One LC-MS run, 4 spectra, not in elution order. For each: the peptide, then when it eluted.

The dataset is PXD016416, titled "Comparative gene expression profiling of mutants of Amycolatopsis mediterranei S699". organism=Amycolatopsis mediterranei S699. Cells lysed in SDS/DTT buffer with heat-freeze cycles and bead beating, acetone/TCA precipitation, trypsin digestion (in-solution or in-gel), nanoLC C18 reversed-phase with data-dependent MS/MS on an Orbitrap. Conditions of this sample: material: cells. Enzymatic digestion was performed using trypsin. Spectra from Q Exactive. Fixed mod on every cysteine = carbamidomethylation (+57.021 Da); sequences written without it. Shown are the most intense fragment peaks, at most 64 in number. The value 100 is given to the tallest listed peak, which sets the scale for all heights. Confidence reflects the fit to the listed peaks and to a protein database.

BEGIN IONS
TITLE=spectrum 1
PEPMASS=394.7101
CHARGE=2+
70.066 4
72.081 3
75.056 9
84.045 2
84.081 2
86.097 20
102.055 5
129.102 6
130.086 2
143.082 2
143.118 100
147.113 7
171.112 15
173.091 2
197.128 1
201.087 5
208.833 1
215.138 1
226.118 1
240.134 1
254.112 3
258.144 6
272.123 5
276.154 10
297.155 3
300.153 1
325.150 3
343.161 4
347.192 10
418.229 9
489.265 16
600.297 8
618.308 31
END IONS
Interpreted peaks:
imm E-H2O: 84.05
imm K-NH3: 84.08
imm L/I: 86.10
imm E: 102.06
y1-H2O: 129.10
y1-NH3: 130.09
int. AA: 143.08
a2: 143.12
y1: 147.11
b2: 171.11
int. EA-CO: 173.09
int. EA: 201.09
int. EAA-H2O: 254.11
y2-H2O: 258.14
int. EAA: 272.12
y2: 276.15
b3: 300.15
int. EAAA: 343.16
y3: 347.19
y4: 418.23
y5: 489.27
y6-H2O: 600.30
y6: 618.31
Sequence: GIEAAAEK
How sure: 99%
Other possibilities: none found
tR = 28.1 min

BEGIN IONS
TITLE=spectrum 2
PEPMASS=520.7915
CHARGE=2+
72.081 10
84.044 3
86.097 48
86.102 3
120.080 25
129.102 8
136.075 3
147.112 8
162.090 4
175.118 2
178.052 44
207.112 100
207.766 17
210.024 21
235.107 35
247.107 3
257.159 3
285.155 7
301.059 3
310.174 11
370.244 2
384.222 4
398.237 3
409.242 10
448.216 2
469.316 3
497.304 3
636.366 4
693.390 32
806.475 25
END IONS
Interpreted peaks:
imm V: 72.08
imm L/I: 86.10
imm F: 120.08
y1-H2O: 129.10
imm Y: 136.08
y1: 147.11
a2: 207.11
b2: 235.11
int. LGGG: 285.16
y2: 310.17
y3: 409.24
y6: 636.37
y7: 693.39
y8: 806.48
Sequence: SFLGGGIVYK
How sure: 99%
Other possibilities: none found
tR = 42.6 min

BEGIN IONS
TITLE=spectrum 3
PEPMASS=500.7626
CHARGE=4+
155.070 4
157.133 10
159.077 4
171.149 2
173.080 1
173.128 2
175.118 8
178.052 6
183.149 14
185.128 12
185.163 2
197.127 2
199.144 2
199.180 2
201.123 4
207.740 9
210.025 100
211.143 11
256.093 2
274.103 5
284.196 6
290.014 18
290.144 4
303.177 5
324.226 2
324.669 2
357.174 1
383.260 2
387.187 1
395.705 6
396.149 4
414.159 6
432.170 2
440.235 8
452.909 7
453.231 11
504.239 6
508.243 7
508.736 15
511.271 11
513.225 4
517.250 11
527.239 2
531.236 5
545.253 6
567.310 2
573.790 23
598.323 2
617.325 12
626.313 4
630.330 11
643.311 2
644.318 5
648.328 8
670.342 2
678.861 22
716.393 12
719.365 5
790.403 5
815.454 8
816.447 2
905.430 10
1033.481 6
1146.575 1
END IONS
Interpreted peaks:
a2: 173.13
y1: 175.12
b2: 201.12
int. SAD-H2O: 256.09
int. SAD: 274.10
y3: 303.18
int. PLL: 324.23
y6^2: 324.67
int. LQD: 357.17
b4: 387.19
y8^2: 395.71
y4: 440.24
y13^3: 452.91
y10-H2O^2: 508.24
y10-NH3^2: 508.74
y5: 511.27
y10^2: 517.25
b6-H2O: 527.24
b6: 545.25
int. PLLQD: 567.31
y11^2: 573.79
b7-H2O: 626.31
y12^2: 630.33
b7: 644.32
y6: 648.33
y13-NH3^2: 670.34
y13^2: 678.86
y7: 719.37
y8: 790.40
y9: 905.43
y10: 1033.48
y11: 1146.58
Sequence: ISADTGVPLLQDAAHAHGAR
How sure: 99%
Other possibilities: none found
tR = 39.0 min

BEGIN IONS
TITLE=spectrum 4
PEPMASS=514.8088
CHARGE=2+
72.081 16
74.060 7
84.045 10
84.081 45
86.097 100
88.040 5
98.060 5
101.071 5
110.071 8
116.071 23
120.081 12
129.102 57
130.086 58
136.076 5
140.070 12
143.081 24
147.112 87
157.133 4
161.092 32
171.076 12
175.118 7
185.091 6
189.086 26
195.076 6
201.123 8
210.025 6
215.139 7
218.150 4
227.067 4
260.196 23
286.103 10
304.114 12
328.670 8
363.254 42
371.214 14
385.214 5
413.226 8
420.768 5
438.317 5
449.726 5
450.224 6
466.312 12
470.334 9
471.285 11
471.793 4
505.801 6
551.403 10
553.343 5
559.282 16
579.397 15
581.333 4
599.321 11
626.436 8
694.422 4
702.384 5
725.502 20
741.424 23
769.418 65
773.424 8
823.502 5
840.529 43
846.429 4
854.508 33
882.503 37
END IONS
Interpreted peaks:
imm V: 72.08
imm T: 74.06
imm K-NH3: 84.08
imm L/I: 86.10
imm D: 88.04
y1-H2O: 129.10
y1-NH3: 130.09
y1: 147.11
a2: 161.09
b2-H2O: 171.08
b2: 189.09
y2: 260.20
b3-H2O: 286.10
b3: 304.11
b6^2: 328.67
y6^2: 363.25
b7^2: 385.21
y7^2: 420.77
int. VRPI: 466.31
y4: 470.33
p-H2O^2: 505.80
b5: 559.28
y5: 626.44
y6: 725.50
a7: 741.42
b7: 769.42
y7-NH3: 823.50
y7: 840.53
a8: 854.51
b8: 882.50
Sequence: STDVRPIIK
How sure: 99%
Other possibilities: none found
tR = 35.6 min